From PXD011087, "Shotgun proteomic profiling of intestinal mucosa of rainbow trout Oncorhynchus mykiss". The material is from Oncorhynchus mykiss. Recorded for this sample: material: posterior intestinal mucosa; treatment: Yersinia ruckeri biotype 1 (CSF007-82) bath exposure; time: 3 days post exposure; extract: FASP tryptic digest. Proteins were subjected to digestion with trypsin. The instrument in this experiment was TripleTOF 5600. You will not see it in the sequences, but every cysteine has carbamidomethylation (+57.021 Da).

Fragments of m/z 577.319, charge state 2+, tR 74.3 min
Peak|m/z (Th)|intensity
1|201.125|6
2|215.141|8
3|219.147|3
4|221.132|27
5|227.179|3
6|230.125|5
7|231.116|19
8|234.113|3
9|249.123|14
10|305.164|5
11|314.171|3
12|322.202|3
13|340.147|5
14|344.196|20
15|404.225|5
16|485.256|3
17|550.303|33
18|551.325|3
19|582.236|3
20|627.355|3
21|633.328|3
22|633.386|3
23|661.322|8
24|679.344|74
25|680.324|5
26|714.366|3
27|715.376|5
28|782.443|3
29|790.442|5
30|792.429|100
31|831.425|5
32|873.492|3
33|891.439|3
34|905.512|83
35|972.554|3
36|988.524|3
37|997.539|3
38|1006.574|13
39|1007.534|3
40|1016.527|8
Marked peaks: internal-TL (215.141); a2 (221.132); b2-H2O (231.116); b2 (249.123); y2-NH3 (305.164); b3-H2O (344.196); y3-NH3 (404.225); y4 (550.303); y5 (679.344); b6-H2O (715.376); y6 (792.429); y7 (905.512); y8 (1006.574)
Top candidate: FTLLEEVFR [secure, 99%]
Monoisotopic mass: 1152.6179 Da
Cleavages seen: 5 of 8
Observed mass: 1152.623 Da
Residues the ladder does not order: E6-R9